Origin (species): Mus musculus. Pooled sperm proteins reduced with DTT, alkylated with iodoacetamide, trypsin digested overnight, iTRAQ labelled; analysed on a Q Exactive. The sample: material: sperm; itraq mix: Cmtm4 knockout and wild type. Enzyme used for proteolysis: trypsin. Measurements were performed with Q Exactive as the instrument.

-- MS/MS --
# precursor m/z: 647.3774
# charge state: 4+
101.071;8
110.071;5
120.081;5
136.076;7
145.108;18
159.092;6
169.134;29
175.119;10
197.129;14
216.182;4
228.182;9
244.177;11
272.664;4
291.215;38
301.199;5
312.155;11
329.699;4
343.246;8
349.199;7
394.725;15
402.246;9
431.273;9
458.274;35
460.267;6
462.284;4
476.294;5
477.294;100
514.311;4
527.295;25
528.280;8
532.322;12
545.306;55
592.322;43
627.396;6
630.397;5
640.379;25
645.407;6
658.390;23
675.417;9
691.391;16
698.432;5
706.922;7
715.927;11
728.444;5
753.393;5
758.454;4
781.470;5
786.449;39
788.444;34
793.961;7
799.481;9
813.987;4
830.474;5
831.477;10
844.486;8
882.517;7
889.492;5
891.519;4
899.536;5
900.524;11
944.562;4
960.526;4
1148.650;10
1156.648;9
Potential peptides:
  [iTRAQ4plex]-VVDSLQLTGTK[iTRAQ4plex]PVATPVDWK[iTRAQ4plex]: confident, 99%
Chemical formula: C110[13C]9H196N27[15N]3O33
Error: +0.4 ppm
Explained intensity: 79%
Cleavages seen: 16 of 19
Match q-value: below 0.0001
From protein: Peroxiredoxin-6 (Prdx6, O08709)
Organism: Mus musculus
Order taken from the database: G9-K11, P12-V13
Identified fragments:
ion	m/z
y1	291.22
y2	477.29
y3	592.32
y4	691.39
y5	788.44
y5 2+	394.73
y6	889.49
y7	960.53
y9	1156.65
y12 2+	793.96
y13 2+	844.49
b1	244.18
b2	343.25
b3	458.27
b4	545.31
b5	658.39
b6	786.45
b7	899.54
b11 2+	715.93
b13 2+	813.99
b19 2+	1148.65
y2-NH3	460.27
b4-H2O	527.30
b5-H2O	640.38
b11-H2O 2+	706.92
b15-NH3 2+	891.52
a1	216.18
a5	630.40
a6	758.45
int(PV-CO)	169.13
int(PV)	197.13
int(PVD)	312.16
int(GTK[iTRAQ4plex])	431.27
int(TGTK[iTRAQ4plex])	532.32
Q immonium	101.07
W immonium	159.09
cleaved tag	145.11